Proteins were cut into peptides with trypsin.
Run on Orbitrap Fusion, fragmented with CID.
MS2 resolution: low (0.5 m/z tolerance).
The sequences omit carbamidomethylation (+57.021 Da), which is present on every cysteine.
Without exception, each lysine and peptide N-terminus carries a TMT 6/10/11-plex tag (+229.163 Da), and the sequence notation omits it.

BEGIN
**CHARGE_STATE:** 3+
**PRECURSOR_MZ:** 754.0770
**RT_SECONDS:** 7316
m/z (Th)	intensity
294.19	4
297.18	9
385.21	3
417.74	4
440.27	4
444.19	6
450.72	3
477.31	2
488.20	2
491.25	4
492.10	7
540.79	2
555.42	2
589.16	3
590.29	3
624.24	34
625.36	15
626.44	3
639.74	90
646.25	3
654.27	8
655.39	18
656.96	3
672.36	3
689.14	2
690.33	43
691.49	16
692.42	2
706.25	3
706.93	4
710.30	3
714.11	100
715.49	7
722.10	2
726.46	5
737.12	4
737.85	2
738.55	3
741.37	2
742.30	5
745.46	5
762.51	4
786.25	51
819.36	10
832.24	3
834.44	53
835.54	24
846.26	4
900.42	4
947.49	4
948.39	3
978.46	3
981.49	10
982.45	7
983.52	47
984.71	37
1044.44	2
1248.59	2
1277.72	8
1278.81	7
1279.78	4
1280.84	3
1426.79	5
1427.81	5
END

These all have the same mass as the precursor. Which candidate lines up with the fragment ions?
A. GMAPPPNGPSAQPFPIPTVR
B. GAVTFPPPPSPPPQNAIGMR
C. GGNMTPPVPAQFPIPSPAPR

C. b and y ions with a match: 3 for A, 5 for B and 17 for C.

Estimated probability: 0.99
Peak assignments: 624.24 -> y6 | 834.44 -> y8 | 417.74 -> y8++ | 981.49 -> y9 | 491.25 -> y9++ | 555.42 -> y10++ | 1277.72 -> y12 | 639.74 -> y12++ | 786.25 -> y15++ | 589.16 -> b4 | 690.33 -> b5 | 983.52 -> b8 | 1426.79 -> b12 | 714.11 -> b12++ | 762.51 -> b13++ | 819.36 -> b14++ | 672.36 -> b5-H2O | 625.36 -> y6 M+1 | 691.49 -> b5 M+1 | 835.54 -> y8 M+1 | 982.45 -> y9 M+1 | 984.71 -> b8 M+1 | 1278.81 -> y12 M+1 | 1427.81 -> b12 M+1